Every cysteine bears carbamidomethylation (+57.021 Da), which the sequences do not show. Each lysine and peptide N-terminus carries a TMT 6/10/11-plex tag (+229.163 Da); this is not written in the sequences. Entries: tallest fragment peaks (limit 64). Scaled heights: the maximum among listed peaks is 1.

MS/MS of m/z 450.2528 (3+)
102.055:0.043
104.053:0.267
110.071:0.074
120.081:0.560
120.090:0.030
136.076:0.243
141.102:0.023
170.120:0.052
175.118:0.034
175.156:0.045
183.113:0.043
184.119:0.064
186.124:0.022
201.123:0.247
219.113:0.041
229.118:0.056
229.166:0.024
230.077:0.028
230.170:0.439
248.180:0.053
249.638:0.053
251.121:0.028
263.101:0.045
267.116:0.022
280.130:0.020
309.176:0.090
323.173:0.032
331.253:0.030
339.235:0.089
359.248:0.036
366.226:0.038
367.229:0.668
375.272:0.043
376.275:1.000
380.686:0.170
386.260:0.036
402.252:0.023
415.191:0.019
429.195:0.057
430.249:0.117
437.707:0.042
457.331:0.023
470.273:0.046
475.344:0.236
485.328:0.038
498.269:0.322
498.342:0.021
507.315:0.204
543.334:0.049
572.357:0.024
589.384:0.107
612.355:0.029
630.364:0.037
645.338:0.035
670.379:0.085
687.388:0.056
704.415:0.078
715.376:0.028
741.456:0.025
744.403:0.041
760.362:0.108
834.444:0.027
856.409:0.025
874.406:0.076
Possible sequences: {"HMFDNVK": "confident, 99%"}
PTMs: only the fixed ones
Formula: C55[13C]8H99N13[15N]2O15S
Calculated monoisotopic mass: 1347.7375 Da
Precursor error: -0.7 ppm
Cleavages seen: 6 of 6
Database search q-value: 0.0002
Organism: Gallus gallus
Order not shown by the fragments: none
Labelled peaks:
Imm-M 104.053
Imm-H 110.071
Imm-F 120.081
b1 2+ 184.119
internal DN 230.077
tag ion 230.170
b2 2+ 249.638
internal FD 263.101
b3 2+ 323.173
a1 339.235
y1-NH3 359.248
b1 367.229
y1 376.275
b4 2+ 380.686
b5-NH3 2+ 429.195
b5 2+ 437.707
y2-H2O 457.331
a2 470.273
y2 475.344
b2 498.269
y3-NH3 572.357
y3 589.384
b3 645.338
y4-NH3 687.388
y4 704.415
b4 760.362
b5 874.406

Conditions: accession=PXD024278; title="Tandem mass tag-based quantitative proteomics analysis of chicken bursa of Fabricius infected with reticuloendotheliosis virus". organism=Gallus gallus. Sample conditions: strain: specific-pathogen-free chicken; material: bursa of Fabricius; fraction: 5. Protease: trypsin. Fragment spectra were generated by HCD and measured on Q Exactive Plus.